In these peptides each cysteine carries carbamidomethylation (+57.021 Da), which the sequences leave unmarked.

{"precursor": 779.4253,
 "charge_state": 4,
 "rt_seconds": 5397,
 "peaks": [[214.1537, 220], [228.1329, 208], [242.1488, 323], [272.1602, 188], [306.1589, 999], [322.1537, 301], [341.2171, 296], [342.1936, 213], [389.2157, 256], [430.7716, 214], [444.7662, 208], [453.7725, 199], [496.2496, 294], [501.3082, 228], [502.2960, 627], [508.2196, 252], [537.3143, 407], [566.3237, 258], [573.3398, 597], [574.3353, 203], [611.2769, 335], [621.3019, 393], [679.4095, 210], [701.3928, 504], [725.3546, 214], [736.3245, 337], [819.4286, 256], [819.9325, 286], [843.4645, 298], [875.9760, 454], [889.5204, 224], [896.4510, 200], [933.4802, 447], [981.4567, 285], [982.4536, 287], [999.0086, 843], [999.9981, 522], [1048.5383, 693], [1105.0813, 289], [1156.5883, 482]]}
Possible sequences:
  QLVKPGSPVLVMDLLRPDSPEAAQAIVDR (confidence 0.99)
Modified residues: none
Molecular formula: C137H232N38O42S
Cleavages seen: 14 of 28
From protein: Methyltransferase domain-containing protein (NITMOv2_1081, A0A0K2GAA0)
Position in protein: 136-164
Taxon: Nitrospira moscoviensis
Observed mass: 3113.672 Da
Explained peaks: 389.22: y3+, 502.30: y4+, 573.34: y5+, 701.39: y6+, 843.46: y8+, 1156.59: y11+, 819.43: y15++, 875.98: y16++, 933.48: y17++, 999.01: y18++, 1048.54: y19++, 1105.08: y20++, 242.15: b2+, 341.22: b3+, 453.77: b9++, 342.19: y6-H2O++, 889.52: b9-NH3+, 444.77: b9-H2O++, 501.31: b10-H2O++, 214.15: a2+, 819.93: y15++ isotope

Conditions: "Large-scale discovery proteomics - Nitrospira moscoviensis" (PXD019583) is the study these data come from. Sample source (organism): Nitrospira moscoviensis. The sample: run type: fraction series; strain: M-1; genome: NZ_CP011801.1; material: cells; medium: NOB mineral salts medium with nitrite; setting: membrane bioreactor, steady state; extract: soluble protein fraction, high pH reversed-phase fractionated; fraction: high pH fraction 6. Enzyme used for proteolysis: trypsin. Mass spectrometer used: Q Exactive.